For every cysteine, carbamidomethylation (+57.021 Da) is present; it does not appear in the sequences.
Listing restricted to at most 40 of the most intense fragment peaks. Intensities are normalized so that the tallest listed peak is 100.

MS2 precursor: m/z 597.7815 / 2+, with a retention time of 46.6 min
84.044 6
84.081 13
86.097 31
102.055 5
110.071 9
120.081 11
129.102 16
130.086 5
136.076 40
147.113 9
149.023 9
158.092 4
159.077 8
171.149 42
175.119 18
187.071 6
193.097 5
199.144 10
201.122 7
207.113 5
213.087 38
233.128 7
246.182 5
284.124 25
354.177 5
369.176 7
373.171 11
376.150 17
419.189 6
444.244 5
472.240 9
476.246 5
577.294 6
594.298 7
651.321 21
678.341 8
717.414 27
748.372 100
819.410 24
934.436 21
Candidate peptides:
* YPDAPGGAAYGR, near certain, 99%
PTMs: none; Molecular formula: C53H75N15O17; Cleavages seen: 6 of 11; Protein: NADH dehydrogenase [ubiquinone] 1 beta subcomplex subunit 9 (G4VNA0); Position in protein: 87-98; Protein's organism: Schistosoma mansoni; Neutral mass: 1193.548 Da; Residues whose order the peaks leave open: Y1-P2, G7-G11
Peak labels: y1 (175.119); y6 (594.298); y7 (651.321); y8 (748.372); y9 (819.410); y10 (934.436); b3 (376.150); y1-NH3 (158.092); a2 (233.128); DA-CO internal (159.077); DA internal (187.071); PD internal (213.087); PDA internal (284.124); PGGAA internal (354.177); imm Y (136.076)

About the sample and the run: The sample comes from Schistosoma mansoni. Peptides were produced with trypsin as the protease.